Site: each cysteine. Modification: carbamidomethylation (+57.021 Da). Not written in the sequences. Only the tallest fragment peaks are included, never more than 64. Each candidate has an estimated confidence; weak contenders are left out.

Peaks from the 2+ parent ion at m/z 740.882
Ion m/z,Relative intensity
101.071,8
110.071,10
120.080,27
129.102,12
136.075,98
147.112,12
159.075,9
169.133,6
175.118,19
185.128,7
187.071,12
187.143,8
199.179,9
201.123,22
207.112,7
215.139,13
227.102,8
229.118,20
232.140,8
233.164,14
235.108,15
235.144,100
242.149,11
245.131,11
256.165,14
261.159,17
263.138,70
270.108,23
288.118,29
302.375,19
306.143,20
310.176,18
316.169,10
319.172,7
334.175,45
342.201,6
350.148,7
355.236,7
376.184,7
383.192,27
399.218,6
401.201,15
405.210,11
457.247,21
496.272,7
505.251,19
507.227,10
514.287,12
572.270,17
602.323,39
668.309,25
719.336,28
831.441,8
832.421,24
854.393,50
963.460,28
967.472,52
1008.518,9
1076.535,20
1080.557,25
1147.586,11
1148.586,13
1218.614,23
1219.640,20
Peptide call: VYAALMIFDFYK
Confidence in the match: 99%
PTMs: none
Fragment annotation: immonium F 120.080, y1-H2O+ 129.102, immonium Y 136.075, y1+ 147.112, int AL 185.128, int YA-CO 207.112, int IF-CO 233.164, int YA 235.108, a2+ 235.144, b2-H2O+ 245.131, int AAL 256.165, int IF 261.159, b2+ 263.138, int YAA 306.143, y2+ 310.176, b3-H2O+ 316.169, b3+ 334.175, int IFD 376.184, b4+ 405.210, y3+ 457.247, int MIFD 507.227, y4+ 572.270, y5+ 719.336, y6+ 832.421, y7+ 963.460, y8+ 1076.535, y9+ 1147.586, y9+ M+1 1148.586, y10+ 1218.614

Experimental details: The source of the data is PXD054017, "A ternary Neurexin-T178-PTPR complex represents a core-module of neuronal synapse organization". Organisms in this study: Mus musculus and Rattus norvegicus. Experimental condition: material: brain membrane fraction; treatment: none (input membranes); method: Q Exactive HF-X, HCD top25. Digestion was done with trypsin. Spectra were acquired by HCD fragmentation.